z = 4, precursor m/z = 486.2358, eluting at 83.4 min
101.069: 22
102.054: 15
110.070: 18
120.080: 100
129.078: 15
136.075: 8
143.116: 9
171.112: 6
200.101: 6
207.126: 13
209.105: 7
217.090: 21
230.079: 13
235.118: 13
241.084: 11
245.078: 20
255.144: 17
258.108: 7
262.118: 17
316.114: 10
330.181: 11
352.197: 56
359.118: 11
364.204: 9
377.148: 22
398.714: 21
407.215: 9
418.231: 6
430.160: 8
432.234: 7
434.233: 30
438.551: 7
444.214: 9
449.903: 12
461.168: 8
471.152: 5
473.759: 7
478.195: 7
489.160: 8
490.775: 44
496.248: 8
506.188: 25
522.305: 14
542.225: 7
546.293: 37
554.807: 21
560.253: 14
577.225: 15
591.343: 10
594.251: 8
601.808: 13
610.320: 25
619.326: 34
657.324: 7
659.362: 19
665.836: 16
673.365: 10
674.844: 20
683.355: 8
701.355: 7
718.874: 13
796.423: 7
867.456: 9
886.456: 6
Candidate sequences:
- FNDEAQQ[Deamidated]QLAHHGLPHV (prob. 75%)
- FNDEAQQQ[Deamidated]LAHHGLPHV (prob. 15%)
- FNDEAQ[Deamidated]QQLAHHGLPHV (prob. 5%)
Same sequence; the site is what is uncertain.
Source protein: Myoglobin-1 (myb-1, G3C8V8) | Residues: 160-176 | Organism: Heligmosomoides polygyrus | Precursor neutral mass: 1940.914 Da
Identified fragments for the first candidate:
* 102.05 = Imm-E
* 110.07 = Imm-H
* 120.08 = Imm-F
* 171.11 = int GL
* 200.10 = int AQ
* 207.13 = int PH-CO
* 209.11 = int AH
* 230.08 = int ND
* 235.12 = int PH
* 245.08 = int DE
* 255.14 = y2
* 258.11 = int QQ[Deamidated]
* 262.12 = b2
* 316.11 = int DEA
* 330.18 = y6(2+)
* 352.20 = y3
* 359.12 = int NDE
* 377.15 = b3
* 398.71 = y7(2+)
* 430.16 = int NDEA
* 434.23 = y8(2+)
* 478.20 = a4
* 489.16 = b4-NH3
* 490.78 = y9(2+)
* 506.19 = b4
* 522.31 = y5
* 546.29 = y10-NH3(2+)
* 554.81 = y10(2+)
* 577.23 = b5
* 619.33 = y11(2+)
* 659.36 = y6
* 674.84 = y12-NH3(2+)
* 683.36 = y12(2+)
* 718.87 = y13(2+)
* 796.42 = y7
* 867.46 = y8

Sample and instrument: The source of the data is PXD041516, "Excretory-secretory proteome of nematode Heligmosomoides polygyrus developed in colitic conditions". Sampled organism(s): Heligmosomoides polygyrus bakeri. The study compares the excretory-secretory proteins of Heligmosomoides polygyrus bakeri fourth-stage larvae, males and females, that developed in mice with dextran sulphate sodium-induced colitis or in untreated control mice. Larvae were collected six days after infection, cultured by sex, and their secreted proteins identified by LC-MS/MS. The sample: material: excretory-secretory products; time: L4 stage (6 days post infection). Proteolysis was carried out with trypsin. Instrument for these spectra: LTQ Orbitrap Elite.